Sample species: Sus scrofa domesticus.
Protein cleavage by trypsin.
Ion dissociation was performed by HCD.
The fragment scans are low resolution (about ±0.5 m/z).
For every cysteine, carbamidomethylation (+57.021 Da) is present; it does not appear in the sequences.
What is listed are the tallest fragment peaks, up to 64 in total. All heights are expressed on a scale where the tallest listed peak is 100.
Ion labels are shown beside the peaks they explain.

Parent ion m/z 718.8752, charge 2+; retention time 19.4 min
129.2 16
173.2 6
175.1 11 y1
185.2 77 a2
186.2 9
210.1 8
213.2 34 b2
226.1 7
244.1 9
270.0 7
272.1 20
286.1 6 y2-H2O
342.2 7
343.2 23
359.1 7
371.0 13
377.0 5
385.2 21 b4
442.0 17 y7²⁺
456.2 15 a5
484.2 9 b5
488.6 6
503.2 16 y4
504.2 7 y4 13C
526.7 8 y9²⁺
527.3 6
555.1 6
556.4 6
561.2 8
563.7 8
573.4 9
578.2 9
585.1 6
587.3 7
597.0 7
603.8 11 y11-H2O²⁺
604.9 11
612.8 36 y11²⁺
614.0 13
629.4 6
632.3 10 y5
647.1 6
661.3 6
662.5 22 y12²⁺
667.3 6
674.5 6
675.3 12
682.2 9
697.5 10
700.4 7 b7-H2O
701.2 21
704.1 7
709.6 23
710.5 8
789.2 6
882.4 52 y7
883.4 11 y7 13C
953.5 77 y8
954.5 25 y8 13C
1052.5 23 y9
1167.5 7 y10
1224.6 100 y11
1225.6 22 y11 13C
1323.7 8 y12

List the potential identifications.
IVGDVAYSEAKER
Est. probability: 99%
Also possible: nothing close

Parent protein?
C-1-tetrahydrofolate synthase, cytoplasmic (MTHFD1, A0A8D0SJK3), residues 252 to 264; number of other genes with the same peptide: 10.

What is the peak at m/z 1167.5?
What appears at m/z 1167.5 is y10, namely the last 10 residues (DVAYSEAKER), charge 1+.

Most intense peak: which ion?
The identity of the m/z 1224.6 peak is y11: the last 11 residues (GDVAYSEAKER), charge 1+.